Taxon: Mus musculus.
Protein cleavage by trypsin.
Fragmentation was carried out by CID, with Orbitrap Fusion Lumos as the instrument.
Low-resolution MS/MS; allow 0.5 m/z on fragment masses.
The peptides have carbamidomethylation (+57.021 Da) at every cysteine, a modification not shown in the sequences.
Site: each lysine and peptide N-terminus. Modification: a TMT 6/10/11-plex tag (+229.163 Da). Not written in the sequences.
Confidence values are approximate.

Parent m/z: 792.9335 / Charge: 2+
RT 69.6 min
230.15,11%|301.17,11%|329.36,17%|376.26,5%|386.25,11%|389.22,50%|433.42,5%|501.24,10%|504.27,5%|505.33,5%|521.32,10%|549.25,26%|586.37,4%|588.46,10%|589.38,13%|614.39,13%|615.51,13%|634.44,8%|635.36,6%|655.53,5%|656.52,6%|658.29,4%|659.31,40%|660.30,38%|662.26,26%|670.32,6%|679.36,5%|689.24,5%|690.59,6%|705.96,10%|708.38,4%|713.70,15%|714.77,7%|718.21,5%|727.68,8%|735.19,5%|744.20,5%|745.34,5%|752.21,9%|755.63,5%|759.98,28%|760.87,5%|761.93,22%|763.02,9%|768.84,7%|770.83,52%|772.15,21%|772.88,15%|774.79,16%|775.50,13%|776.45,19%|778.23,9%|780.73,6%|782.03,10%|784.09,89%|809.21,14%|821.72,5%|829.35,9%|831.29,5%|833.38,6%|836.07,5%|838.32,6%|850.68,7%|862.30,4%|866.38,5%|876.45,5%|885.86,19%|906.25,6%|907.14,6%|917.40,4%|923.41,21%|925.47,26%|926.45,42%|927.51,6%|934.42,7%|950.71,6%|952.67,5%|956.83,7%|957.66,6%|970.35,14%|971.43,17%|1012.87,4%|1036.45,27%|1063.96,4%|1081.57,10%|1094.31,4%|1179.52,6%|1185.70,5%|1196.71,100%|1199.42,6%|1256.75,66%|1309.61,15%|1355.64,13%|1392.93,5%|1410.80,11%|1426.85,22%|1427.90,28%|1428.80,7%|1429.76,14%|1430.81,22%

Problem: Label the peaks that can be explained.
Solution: {"1196.71": "b9", "784.09": "precursor-H2O²⁺", "1256.75": "y11", "389.22": "y3", "1036.45": "y9", "549.25": "b3", "662.26": "b4", "923.41": "y8", "776.45": "b5", "329.36": "b1", "1309.61": "b10", "809.21": "y7", "1410.80": "b11", "386.25": "b2", "301.17": "a1", "521.32": "a3", "1081.57": "b8", "752.21": "y6", "934.42": "b7", "1179.52": "b9-NH3", "833.38": "b6", "504.27": "y4", "917.40": "b7-NH3"}

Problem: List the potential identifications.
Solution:
1. VGYINGTFDLTR 99%